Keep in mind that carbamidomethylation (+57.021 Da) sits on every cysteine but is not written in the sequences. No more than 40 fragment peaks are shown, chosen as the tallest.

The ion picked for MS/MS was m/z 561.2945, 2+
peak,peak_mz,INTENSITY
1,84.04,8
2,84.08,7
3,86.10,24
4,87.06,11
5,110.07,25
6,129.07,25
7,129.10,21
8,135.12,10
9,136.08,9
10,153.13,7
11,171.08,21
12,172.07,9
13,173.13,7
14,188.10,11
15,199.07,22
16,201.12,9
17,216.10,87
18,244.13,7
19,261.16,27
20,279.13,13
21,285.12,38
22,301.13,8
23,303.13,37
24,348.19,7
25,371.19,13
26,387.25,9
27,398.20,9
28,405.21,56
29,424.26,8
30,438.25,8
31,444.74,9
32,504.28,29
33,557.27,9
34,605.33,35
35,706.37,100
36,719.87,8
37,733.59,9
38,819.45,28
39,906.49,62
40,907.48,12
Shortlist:
  TNSLTTVGSNK - 99%
Mods: none
Formula: C45H80N14O19
Mass error: +1.8 ppm
Bonds covered: 8 of 10
Protein: Protein NOXP20 (FAM114A1, Q8IWE2)
Position in protein: 505-515
Neutral mass: 1120.574 Da
Order not shown by the fragments: T1-N2, N10-K11
What each peak is: 84.08 immonium K-NH3 | 86.10 immonium L/I | 87.06 immonium N | 129.10 y1-H2O | 173.13 internal SL-CO | 188.10 a2 | 199.07 b2-NH3 | 201.12 internal SL | 216.10 b2 | 244.13 y2-NH3 | 261.16 y2 | 285.12 b3-H2O | 303.13 b3 | 348.19 y3 | 398.20 b4-H2O | 405.21 y4 | 444.74 y9-H2O(2+) | 504.28 y5 | 605.33 y6 | 706.37 y7 | 819.45 y8 | 906.49 y9

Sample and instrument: The specimen is from Homo sapiens. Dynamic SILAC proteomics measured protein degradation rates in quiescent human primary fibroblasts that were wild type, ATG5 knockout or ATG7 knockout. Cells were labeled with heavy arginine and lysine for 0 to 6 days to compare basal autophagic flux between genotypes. The sample: strain: HCA2-hTert; material: primary fibroblasts; genotype: ATG7 knockout; treatment: heavy SILAC labeling (13C6 Arg, 13C6 Lys); time: 6 days of labeling; medium: SILAC MEM with 15% dialyzed FBS; setting: confluent quiescent culture. The fragmentation method was HCD.